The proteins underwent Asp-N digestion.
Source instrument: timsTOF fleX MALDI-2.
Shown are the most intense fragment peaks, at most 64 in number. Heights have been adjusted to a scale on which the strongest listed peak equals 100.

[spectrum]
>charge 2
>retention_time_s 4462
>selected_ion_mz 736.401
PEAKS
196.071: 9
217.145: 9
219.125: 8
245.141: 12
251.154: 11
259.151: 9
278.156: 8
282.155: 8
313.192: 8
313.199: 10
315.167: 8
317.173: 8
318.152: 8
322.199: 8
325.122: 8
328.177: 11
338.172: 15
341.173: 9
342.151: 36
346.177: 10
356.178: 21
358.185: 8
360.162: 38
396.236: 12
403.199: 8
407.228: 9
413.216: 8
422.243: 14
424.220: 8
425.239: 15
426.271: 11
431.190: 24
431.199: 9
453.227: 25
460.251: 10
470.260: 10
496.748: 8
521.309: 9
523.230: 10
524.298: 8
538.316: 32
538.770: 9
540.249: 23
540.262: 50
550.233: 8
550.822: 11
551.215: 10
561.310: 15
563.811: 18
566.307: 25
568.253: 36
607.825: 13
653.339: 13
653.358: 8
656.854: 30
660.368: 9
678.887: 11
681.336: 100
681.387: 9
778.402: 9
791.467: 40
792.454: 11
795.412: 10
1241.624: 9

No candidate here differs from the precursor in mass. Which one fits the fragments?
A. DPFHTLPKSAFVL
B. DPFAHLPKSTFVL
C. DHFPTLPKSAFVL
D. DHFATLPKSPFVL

Answer: B
b and y ions matched to peaks: 4 for A, 11 for B, 3 for C and 2 for D.

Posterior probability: 99%
Peak identities: 681.34 b6, 791.47 y7, 360.16 b3, 342.15 b3-18, 568.25 b5, 566.31 internal PFAHL, 453.23 internal PFAH, 431.19 b4, 653.34 a6, 396.24 y7(2+), 678.89 y12(2+), 426.27 internal LPKS, 1241.62 b11, 521.31 y9(2+), 778.40 b7, 660.37 internal PKSTFV, 341.17 b6(2+), 403.20 a4, 550.23 b5-18